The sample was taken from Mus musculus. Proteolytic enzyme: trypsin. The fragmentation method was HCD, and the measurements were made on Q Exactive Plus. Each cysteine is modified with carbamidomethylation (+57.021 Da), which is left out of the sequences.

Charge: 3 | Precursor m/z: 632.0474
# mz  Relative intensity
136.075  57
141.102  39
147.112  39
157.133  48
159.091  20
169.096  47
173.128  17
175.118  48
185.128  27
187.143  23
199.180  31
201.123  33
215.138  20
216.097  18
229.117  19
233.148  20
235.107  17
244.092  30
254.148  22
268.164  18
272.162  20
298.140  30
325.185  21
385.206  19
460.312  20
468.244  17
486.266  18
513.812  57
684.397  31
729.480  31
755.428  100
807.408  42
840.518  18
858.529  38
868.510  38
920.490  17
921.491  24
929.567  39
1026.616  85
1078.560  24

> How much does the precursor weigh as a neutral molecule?
From (m/z − 1.00728) × 3 we get 1893.120 Da.

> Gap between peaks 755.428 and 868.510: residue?
They sit 113.082 apart, and that matches leucine or isoleucine (L/I) (residue mass 113.084).

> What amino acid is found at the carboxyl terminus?
K = lysine.

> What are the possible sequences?
KIEIAEAIPAEGLVSILK (confidence 99%)

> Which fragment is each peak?
141.102 [PA-28 internal] | 147.112 [y1] | 157.133 [IA-28 internal] | 169.096 [PA internal] | 173.128 [SI-28 internal] | 185.128 [IA internal] | 187.143 [y3^2] | 201.123 [SI internal] | 298.140 [PAE internal] | 385.206 [IAEA internal] | 460.312 [y4] | 468.244 [PAEGL internal] | 513.812 [y10^2] | 684.397 [b6] | 729.480 [y7] | 755.428 [b7] | 840.518 [y8-18] | 858.529 [y8] | 868.510 [b8] | 929.567 [y9] | 1026.616 [y10]